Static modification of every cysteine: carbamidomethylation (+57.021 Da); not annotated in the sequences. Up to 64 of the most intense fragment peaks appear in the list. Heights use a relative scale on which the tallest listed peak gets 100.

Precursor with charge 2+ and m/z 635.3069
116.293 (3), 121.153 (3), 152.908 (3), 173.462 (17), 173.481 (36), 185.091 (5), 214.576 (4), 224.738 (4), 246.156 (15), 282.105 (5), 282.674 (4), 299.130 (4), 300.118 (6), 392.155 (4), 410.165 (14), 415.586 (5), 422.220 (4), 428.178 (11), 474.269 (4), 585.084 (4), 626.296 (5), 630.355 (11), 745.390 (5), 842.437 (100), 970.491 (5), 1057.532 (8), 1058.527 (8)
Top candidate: DPSQPDGVIDAR
Match confidence: confident, 99%
Close rivals: none close
Molecular formula: C52H84N16O21
Bond coverage: 7 of 11
Protein: Pyruvate carboxylase (pyr1, B6JVP9)
Protein positions: 529-540
Taxon: Schizosaccharomyces japonicus
Residues the ladder does not order: D1-P2, G7-V8, I9-D10, A11-R12
Labelled peaks:
- y2, 246.156
- y4, 474.269
- y6, 630.355
- y7, 745.390
- y8, 842.437
- y9, 970.491
- y10, 1057.532
- b3, 300.118
- b4, 428.178
- b3-H2O, 282.105
- b4-H2O, 410.165
- a2, 185.091
- p-H2O²⁺, 626.296
- y10 13C, 1058.527

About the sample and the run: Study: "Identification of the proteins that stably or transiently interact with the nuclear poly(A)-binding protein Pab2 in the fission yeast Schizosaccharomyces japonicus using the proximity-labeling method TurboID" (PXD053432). The sample was sourced from Schizosaccharomyces japonicus. The sample: material: vegetative cells; genotype: parental strain (untagged); treatment: no bait (parental control); extract: streptavidin enrichment of biotinylated proteins. Proteins were proteolysed with trypsin. Tandem mass spectra were obtained on Orbitrap Fusion by means of HCD fragmentation.